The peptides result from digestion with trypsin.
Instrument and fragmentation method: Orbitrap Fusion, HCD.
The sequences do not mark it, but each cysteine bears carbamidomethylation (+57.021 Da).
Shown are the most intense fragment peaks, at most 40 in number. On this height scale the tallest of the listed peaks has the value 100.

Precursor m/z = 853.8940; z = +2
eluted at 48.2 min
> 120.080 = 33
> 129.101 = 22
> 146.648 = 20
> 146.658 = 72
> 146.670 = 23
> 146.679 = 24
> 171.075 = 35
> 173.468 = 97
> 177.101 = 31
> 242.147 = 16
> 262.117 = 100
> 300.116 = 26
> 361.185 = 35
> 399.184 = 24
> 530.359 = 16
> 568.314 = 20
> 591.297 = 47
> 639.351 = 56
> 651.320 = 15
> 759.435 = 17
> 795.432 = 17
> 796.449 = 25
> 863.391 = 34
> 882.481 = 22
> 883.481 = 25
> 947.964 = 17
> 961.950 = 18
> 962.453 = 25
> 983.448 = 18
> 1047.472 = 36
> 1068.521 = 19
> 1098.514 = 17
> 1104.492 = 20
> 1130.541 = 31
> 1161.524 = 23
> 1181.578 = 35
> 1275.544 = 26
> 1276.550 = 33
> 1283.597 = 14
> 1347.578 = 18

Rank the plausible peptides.
FNVANGGPSPDTVM[Oxidation]ER
ID confidence: 99%

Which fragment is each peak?
ion	m/z
imm F	120.080
b2	262.117
SPD internal	300.116
b3	361.185
y5	651.320
y7	863.391
y9	1047.472
y10	1104.492
y11	1161.524
y12	1275.544
y12 isotope	1276.550

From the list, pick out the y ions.
y5, y7, y9, y10, y11 and y12.

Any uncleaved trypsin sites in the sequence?
None were missed.

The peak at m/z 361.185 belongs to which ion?
m/z: 361.185 | Ion: b3 | Description: the first 3 residues (FNV), charge 1+